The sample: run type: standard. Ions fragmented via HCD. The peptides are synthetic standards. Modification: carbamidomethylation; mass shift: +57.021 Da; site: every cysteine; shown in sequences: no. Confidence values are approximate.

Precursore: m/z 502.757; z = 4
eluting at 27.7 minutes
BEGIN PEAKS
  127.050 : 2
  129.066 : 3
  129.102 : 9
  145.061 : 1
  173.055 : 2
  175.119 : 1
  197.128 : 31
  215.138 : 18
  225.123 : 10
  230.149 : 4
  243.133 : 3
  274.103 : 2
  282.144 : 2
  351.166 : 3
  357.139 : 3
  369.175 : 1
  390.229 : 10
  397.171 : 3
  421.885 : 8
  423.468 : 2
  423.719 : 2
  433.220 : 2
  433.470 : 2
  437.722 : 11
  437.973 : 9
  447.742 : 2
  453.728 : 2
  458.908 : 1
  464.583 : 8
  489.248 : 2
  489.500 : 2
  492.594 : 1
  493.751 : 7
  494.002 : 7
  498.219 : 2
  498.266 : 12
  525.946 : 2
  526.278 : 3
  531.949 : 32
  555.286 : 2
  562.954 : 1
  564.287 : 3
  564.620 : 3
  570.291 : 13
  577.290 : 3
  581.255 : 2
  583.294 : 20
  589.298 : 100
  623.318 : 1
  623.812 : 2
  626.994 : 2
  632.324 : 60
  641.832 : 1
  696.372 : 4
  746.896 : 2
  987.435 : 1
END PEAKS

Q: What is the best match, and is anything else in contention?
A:
  EIGDTTKPGNTDFSTRIR: very high, 99%

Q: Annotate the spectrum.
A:
y1: 175.119
y6^2+: 390.229
y7^2+: 447.742
y8^2+: 498.266
y9^2+: 555.286
y11^2+: 632.324
y11^3+: 421.885
y12^2+: 696.372
y12^3+: 464.583
y13^2+: 746.896
y14^3+: 531.949
y15^3+: 570.291
y16^3+: 589.298
y17^3+: 626.994
b2: 243.133
y11-H2O^2+: 623.318
y11-NH3^2+: 623.812
b2-H2O: 225.123
b3-H2O: 282.144
b4-H2O: 397.171
b5-H2O: 498.219
a2: 215.138
int GD-CO: 145.061
int GD: 173.055
int TK: 230.149
int GDT: 274.103